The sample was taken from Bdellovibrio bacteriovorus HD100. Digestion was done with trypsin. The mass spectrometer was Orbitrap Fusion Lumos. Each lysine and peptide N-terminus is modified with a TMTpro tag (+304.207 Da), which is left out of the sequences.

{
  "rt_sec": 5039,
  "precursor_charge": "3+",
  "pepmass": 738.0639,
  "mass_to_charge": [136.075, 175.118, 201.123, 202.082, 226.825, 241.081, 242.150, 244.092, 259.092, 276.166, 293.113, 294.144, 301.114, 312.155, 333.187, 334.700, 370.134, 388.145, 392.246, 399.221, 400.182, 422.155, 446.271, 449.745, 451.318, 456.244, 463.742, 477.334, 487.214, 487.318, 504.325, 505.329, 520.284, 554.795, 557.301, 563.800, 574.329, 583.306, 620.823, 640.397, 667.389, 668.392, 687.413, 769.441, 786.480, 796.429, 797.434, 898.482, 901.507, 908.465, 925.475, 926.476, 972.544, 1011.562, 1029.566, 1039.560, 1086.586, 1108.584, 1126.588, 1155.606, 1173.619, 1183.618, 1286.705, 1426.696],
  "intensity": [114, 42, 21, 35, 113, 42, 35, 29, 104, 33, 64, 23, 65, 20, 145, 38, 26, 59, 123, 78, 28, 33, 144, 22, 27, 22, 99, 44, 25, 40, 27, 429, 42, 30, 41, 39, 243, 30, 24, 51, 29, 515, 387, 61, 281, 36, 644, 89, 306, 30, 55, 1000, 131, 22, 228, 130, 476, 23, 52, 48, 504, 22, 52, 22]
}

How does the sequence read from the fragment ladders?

With m/z 738.0639 and charge 3+, the precursor has a neutral mass of 2211.170 Da.

Here is the y series, read from the C-terminus and starting from water plus a proton (19.018):
y1 175.118: +156.100 = R
y2 276.166: +101.048 = T
y3 333.187: +57.021 = G
y4 446.271: +113.084 = L/I
y5 574.329: +128.058 = Q
y6 687.413: +113.084 = L/I
y7 786.480: +99.067 = V
y8 901.507: +115.027 = D
y9 972.544: +71.037 = A
y10 1029.566: +57.022 = G
y11 1086.586: +57.020 = G
y12 1173.619: +87.033 = S
y13 1286.705: +113.086 = L/I
MH+ - last y ion: 925.47 = an unresolved gap

From a start of one proton (1.007), the b ions read from the N-terminal end:
b1 392.246: +391.239 = S with the terminal +304.21
b2 505.329: +113.083 = L/I
b3 668.392: +163.063 = Y
b4 797.434: +129.042 = E
b5 926.476: +129.042 = E
b6 1039.560: +113.084 = L/I
b7 1126.588: +87.028 = S
b8 1183.618: +57.030 = G
b? 1426.696: +243.078 = a gap (could be D + Q, or E + N, in either order)

Peptide match SIYEELSGGADVIQLGTR; calc. mass 2211.171 Da. Telling L from I takes more than these masses.

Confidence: 99%
Peak annotations: 136.08 [Imm-Y] | 175.12 [y1] | 201.12 [int LS] | 202.08 [int SGG] | 241.08 [int EE-H2O] | 242.15 [int IQ] | 244.09 [int GAD] | 259.09 [int EE] | 276.17 [y2] | 293.11 [int YE] | 301.11 [int GGAD] | 333.19 [y3] | 392.25 [b1] | 399.22 [int ADVI] | 422.16 [int YEE] | 446.27 [y4] | 456.24 [int DVIQ] | 477.33 [a2] | 487.32 [b2-H2O] | 505.33 [b2] | 557.30 [y5-NH3] | 574.33 [y5] | 640.40 [a3] | 668.39 [b3] | 687.41 [y6] | 769.44 [a4] | 786.48 [y7] | 797.43 [b4] | 898.48 [a5] | 901.51 [y8] | 908.47 [b5-H2O] | 926.48 [b5] | 972.54 [y9] | 1011.56 [y10-H2O] | 1029.57 [y10] | 1039.56 [b6] | 1086.59 [y11] | 1108.58 [b7-H2O] | 1126.59 [b7] | 1155.61 [y12-H2O] | 1173.62 [y12] | 1183.62 [b8] | 1286.71 [y13] | 1426.70 [b11]